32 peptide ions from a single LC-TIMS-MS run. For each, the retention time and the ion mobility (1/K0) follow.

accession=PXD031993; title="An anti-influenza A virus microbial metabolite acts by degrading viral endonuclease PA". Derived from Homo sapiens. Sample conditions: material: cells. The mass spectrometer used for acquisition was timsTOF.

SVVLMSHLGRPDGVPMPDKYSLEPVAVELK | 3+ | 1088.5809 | 67.9 min | 1.145
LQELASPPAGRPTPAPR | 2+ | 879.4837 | 25.9 min | 1.124
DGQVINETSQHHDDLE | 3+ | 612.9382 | 19.6 min | 0.820
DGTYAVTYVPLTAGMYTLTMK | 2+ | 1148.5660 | 85.3 min | 1.299
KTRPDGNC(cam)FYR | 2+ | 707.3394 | 9.4 min | 0.980
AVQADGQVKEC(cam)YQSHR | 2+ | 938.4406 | 8.9 min | 1.183
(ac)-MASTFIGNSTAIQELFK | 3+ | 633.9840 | 76.6 min | 0.822
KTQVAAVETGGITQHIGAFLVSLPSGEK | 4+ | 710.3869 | 73.1 min | 0.974
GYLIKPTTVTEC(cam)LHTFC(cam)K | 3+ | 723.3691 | 52.7 min | 0.994
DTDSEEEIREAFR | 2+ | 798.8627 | 38.5 min | 1.089
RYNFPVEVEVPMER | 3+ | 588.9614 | 58.7 min | 0.911
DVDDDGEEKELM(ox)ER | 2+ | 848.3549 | 17.6 min | 1.062
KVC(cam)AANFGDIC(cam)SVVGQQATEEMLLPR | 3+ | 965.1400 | 75.1 min | 1.062
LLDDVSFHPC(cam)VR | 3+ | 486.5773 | 46.2 min | 0.835
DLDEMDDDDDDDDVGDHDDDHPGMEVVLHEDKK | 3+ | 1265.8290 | 39.9 min | 1.136
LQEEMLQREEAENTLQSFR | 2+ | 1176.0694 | 49.8 min | 1.271
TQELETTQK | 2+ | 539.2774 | 8.3 min | 0.868
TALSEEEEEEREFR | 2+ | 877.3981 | 27.4 min | 1.115
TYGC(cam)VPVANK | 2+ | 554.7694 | 19.5 min | 0.875
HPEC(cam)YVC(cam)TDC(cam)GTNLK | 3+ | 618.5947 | 20.5 min | 0.849
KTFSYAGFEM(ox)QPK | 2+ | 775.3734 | 31.2 min | 1.047
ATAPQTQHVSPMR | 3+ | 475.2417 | 11.0 min | 0.831
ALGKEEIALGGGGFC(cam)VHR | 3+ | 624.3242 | 40.4 min | 0.948
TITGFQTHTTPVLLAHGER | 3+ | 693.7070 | 40.2 min | 1.000
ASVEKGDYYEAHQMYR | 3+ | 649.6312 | 19.4 min | 0.935
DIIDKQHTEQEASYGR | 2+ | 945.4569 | 16.6 min | 1.125
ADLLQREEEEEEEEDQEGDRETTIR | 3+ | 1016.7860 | 34.7 min | 1.117
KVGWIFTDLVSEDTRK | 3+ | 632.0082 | 63.3 min | 0.887
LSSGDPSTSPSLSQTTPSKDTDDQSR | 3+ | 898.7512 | 20.0 min | 0.973
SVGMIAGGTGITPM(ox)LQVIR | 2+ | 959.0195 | 68.1 min | 1.163
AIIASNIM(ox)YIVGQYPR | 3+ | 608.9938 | 70.1 min | 0.900
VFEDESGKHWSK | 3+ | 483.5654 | 12.5 min | 0.782